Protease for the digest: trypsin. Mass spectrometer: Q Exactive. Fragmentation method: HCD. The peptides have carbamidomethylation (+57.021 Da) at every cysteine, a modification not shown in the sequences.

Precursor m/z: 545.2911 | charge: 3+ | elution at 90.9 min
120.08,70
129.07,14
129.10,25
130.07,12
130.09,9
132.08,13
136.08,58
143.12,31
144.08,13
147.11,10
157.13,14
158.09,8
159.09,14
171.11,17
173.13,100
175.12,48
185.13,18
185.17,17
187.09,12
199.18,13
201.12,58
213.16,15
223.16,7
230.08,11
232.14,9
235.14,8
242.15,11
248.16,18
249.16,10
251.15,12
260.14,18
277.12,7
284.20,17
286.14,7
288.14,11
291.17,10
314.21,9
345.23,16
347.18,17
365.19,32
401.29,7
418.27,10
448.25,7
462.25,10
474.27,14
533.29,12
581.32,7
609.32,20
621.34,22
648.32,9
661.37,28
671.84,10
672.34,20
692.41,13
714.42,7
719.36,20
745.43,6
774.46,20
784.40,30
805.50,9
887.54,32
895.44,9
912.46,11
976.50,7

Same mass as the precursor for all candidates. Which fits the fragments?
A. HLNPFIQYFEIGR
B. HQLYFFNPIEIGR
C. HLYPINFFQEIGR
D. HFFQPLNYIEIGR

A fits best.

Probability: 99%
Fragment assignments: imm(F) (120.08), imm(Y) (136.08), y(1)-NH3+ (158.09), y(1)+ (175.12), a(2)+ (223.16), y(2)+ (232.14), b(2)+ (251.15), y(3)+ (345.23), b(3)-H2O+ (347.18), b(3)+ (365.19), b(4)+ (462.25), y(4)+ (474.27), a(5)+ (581.32), b(5)+ (609.32), y(5)+ (621.34), y(6)+ (784.40), y(7)-NH3+ (895.44), y(7)+ (912.46)
Another precursor seems to contribute: TVLIMELIR (2+, m/z 544.33): b(2)+ (201.12), b(3)+ (314.21), y(3)+ (401.29), y(5)+ (661.37), y(6)+ (774.46), y(7)+ (887.54)